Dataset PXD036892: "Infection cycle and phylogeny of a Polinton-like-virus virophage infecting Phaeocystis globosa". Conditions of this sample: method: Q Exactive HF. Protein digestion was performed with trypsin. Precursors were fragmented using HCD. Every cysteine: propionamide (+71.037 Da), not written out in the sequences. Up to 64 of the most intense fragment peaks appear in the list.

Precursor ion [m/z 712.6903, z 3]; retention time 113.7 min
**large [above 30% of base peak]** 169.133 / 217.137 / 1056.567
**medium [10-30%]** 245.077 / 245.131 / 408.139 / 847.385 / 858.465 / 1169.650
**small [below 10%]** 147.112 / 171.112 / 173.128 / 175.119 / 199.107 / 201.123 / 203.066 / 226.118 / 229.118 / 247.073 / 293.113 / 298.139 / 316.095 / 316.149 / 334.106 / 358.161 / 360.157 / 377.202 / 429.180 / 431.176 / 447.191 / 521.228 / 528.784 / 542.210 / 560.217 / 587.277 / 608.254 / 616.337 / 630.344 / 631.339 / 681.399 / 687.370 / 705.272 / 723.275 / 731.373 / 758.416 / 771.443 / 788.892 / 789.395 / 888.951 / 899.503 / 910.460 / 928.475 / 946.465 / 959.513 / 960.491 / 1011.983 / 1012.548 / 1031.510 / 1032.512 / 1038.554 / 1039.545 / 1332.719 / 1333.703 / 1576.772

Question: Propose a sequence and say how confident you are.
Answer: LMDSIDEYIPTPIRDTEK
ID confidence: 99%

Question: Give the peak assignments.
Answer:
147.112  y1
171.112  int. PT-CO
173.128  int. SI-CO
199.107  int. PT
201.123  int. SI
203.066  int. DS
217.137  a2
229.118  int. ID
245.077  int. DE
245.131  b2
247.073  int. MD
293.113  int. EY
298.139  int. DSI-H2O
316.095  int. MDS-H2O
316.149  int. DSI
334.106  int. MDS
358.161  int. IDE
360.157  b3
377.202  y3
408.139  int. DEY
429.180  b4-H2O
431.176  int. DSID
447.191  b4
528.784  y9(2+)
731.373  y12(2+)
788.892  y13(2+)
789.395  y13(2+) iso1
858.465  y7
888.951  y15(2+)
946.465  y16(2+)
959.513  y8
1011.983  y17(2+)
1038.554  y9-H2O
1039.545  y9-NH3
1056.567  y9
1169.650  y10
1332.719  y11
1576.772  y13

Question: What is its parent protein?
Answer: Elongation factor Tu, chloroplastic (tufA, R9ZS77, Phaeocystis globosa), residues 201 to 218.